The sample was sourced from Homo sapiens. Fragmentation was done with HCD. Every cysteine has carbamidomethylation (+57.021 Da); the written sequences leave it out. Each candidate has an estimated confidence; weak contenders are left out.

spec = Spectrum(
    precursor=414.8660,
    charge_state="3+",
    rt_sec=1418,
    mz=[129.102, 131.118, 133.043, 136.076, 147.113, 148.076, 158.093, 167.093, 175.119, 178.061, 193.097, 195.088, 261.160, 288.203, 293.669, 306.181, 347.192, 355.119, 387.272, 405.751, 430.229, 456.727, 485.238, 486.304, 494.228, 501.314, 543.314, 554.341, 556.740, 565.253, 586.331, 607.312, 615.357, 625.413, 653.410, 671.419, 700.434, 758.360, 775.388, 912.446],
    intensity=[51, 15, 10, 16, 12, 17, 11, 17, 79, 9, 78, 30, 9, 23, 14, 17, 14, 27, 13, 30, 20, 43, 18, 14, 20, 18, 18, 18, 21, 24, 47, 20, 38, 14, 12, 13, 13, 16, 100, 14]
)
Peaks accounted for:
175.12,y1
288.20,y2
387.27,y3
501.31,y4
615.36,y5
775.39,y6
912.45,y7
456.73,y7++
485.24,y8++
565.25,y9++
158.09,y1-NH3
758.36,y6-NH3
556.74,y9-NH3++
167.09,internal GH-CO
195.09,internal GH
355.12,internal CGH
133.04,C(cam) immonium
Candidates, best first:
  LCGHCNNVIR (prob. 0.99)
Elemental formula: C49H83N19O15S2
Precursor mass error: +0.3 ppm
Organism: Homo sapiens
Measured neutral mass: 1241.576 Da